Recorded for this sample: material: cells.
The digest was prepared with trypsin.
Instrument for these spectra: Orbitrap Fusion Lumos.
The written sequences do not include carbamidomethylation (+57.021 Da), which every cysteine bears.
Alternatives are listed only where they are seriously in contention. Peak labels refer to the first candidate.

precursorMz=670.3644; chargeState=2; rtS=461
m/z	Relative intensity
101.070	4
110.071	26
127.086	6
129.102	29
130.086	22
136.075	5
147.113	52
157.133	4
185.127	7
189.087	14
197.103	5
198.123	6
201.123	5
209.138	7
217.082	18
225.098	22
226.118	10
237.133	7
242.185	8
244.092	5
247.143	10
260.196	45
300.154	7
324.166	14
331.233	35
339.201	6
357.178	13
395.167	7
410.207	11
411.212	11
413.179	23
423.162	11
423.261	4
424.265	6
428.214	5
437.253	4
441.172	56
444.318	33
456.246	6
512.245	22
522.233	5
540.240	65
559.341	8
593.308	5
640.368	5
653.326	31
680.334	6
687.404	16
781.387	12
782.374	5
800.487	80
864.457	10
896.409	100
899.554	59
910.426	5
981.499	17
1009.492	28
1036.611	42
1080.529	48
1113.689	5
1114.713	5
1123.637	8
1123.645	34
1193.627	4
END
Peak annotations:
m/z 101.070: immonium Q
m/z 110.071: immonium H
m/z 129.102: y1-H2O
m/z 130.086: y1-NH3
m/z 147.113: y1
m/z 157.133: internal IA-CO
m/z 185.127: internal IA
m/z 189.087: a2
m/z 197.103: internal SH-CO
m/z 209.138: internal HV-CO
m/z 217.082: b2
m/z 225.098: internal SH
m/z 237.133: internal HV
m/z 242.185: y2-H2O
m/z 244.092: internal QD
m/z 260.196: y2
m/z 300.154: internal DIA
m/z 324.166: internal SHV
m/z 331.233: y3
m/z 357.178: internal IQD
m/z 413.179: a4
m/z 423.162: b4-H2O
m/z 428.214: internal QDIA
m/z 437.253: internal SHVI
m/z 441.172: b4
m/z 444.318: y4
m/z 456.246: internal VIQD
m/z 512.245: a5
m/z 522.233: b5-H2O
m/z 540.240: b5
m/z 559.341: y5
m/z 653.326: b6
m/z 687.404: y6
m/z 781.387: b7
m/z 800.487: y7
m/z 896.409: b8
m/z 899.554: y8
m/z 981.499: a9
m/z 1009.492: b9
m/z 1036.611: y9
m/z 1080.529: b10
m/z 1123.645: y10
Call: SESHVIQDIALK - 0.99
Theoretical neutral mass: 1338.7143 Da | Backbone bonds with an ion: 10 of 11 | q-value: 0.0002 | Measured neutral mass: 1338.714 Da | Order not shown by the fragments: S1-E2